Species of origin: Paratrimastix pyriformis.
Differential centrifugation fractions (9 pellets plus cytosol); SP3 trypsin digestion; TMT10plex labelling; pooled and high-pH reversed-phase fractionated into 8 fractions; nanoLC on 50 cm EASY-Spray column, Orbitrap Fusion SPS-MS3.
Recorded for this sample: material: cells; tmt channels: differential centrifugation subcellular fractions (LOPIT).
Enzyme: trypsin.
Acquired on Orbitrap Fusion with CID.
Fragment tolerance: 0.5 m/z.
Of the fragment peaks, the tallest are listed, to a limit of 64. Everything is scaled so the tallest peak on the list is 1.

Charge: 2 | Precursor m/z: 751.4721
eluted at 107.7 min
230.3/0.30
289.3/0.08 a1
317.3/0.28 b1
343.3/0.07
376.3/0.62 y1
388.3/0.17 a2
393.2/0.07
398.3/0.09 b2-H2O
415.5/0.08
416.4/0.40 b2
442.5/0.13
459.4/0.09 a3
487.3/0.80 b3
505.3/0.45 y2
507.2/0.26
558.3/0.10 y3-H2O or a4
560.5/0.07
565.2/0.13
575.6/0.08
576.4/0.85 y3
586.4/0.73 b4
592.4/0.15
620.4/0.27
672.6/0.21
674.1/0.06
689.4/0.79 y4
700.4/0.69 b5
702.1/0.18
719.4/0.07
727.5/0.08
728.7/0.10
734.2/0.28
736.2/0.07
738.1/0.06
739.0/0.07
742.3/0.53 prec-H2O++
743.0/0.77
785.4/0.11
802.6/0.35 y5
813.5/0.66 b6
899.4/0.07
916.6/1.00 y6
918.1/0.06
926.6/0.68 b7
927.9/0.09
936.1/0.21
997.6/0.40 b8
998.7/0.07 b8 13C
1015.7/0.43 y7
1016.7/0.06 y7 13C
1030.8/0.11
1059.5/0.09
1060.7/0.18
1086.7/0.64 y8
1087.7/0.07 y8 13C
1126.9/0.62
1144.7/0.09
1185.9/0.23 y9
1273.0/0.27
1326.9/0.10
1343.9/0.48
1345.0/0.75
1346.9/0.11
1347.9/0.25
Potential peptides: {"[TMT6plex]-SVAVNLLAEK[TMT6plex]": "very high, 99%"}
Modifications: a TMT 6/10/11-plex tag on the N-terminus and a TMT 6/10/11-plex tag on K10; Chemical formula: C62[13C]8H122N14[15N]2O19; Share of listed intensity explained: 61%; Backbone bonds with an ion: 9 of 9; Order not fixed by the main ion series: none